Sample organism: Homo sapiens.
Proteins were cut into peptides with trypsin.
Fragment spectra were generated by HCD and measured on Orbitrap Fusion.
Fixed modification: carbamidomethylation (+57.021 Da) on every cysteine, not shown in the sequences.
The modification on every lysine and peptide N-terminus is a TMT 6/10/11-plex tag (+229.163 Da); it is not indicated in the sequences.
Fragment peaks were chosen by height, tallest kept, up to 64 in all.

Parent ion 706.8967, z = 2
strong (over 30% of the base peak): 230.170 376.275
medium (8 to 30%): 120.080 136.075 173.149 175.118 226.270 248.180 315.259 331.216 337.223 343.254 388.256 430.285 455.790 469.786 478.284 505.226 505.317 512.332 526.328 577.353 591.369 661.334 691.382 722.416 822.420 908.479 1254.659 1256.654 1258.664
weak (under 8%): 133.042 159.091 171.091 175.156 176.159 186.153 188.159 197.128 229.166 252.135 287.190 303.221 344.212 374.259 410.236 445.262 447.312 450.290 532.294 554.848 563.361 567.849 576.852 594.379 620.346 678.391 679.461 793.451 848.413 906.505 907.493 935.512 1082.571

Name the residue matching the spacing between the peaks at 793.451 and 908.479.
It works out to 115.028, which fits aspartate (D) (residue mass 115.027).

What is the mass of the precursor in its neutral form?
1411.779 Da, the result of (m/z minus 1.00728) times 2.

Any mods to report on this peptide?
Nope.

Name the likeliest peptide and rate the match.
#1 TFLMADEK: 0.99

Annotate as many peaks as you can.
tag ion	230.170
y1	376.275
b1	331.216
y2	505.317
b2	478.284
b3	591.369
b6	908.479
imm(F)	120.080
y5	822.420
y4	691.382
b4	722.416
a1	303.221
y3	620.346
y7	1082.571
y6	935.512
b5	793.451
a2	450.290

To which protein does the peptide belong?
Microtubule-actin cross-linking factor 1, isoforms 6/7 (MACF1, O94854), residues 347 to 354.

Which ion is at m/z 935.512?
That's y6 at m/z 935.512, in other words the last 6 residues (LMADEK), charge 1+.

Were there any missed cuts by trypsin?
Zero.